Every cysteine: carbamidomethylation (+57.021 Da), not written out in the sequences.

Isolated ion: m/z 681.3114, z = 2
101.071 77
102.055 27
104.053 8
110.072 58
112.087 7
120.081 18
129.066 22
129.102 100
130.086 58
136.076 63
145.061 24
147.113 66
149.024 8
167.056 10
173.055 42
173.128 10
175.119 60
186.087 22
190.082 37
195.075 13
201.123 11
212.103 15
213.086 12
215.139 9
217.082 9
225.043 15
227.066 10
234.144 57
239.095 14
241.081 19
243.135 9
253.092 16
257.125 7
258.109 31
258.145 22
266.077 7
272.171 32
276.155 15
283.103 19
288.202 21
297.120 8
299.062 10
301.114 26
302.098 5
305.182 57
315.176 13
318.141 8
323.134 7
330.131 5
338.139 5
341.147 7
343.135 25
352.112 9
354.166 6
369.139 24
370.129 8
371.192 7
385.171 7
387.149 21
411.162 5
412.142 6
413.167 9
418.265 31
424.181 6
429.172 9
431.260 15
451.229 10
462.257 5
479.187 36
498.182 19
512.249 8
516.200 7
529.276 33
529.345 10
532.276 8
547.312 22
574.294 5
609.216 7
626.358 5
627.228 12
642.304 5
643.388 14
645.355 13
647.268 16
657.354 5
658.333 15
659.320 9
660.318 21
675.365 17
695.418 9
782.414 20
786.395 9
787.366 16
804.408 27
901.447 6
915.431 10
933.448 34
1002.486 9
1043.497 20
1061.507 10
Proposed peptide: DGQQEEQELASK
Assignment confidence: 0.99
Modified residues: none
Molecular formula: C54H88N16O25
Calculated monoisotopic mass: 1360.6107 Da
Intensity explained: 43%
Cleavages seen: 10 of 11
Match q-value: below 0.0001
Source protein: PUR-alpha-like protein (PUR-alpha, Q9NGC4)
Location: 12-23
Protein's organism: Schistosoma mansoni
Neutral mass: 1360.608 Da
Order not shown by the fragments: D1-G2
Peak labels: 101.071 is immonium Q | 102.055 is immonium E | 129.102 is y1-H2O | 130.086 is y1-NH3 | 145.061 is a2 | 147.113 is y1 | 173.055 is b2 | 234.144 is y2 | 283.103 is b3-H2O | 301.114 is b3 | 305.182 is y3 | 369.139 is QEE-H2O internal | 371.192 is QEL internal | 387.149 is QEE internal | 411.162 is b4-H2O | 412.142 is b4-NH3 | 418.265 is y4 | 429.172 is b4 | 547.312 is y5 | 657.354 is y6-H2O | 658.333 is y6-NH3 | 675.365 is y6 | 786.395 is y7-H2O | 804.408 is y7 | 933.448 is y8 | 1043.497 is y9-H2O | 1061.507 is y9

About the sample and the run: Sample species: Schistosoma mansoni. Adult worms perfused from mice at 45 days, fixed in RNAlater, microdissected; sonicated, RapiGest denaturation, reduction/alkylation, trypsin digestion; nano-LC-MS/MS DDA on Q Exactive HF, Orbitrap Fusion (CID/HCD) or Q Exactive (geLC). The sample: material: male head; time: adult, 45 days after mouse infection; sex: male. For digestion, trypsin was used.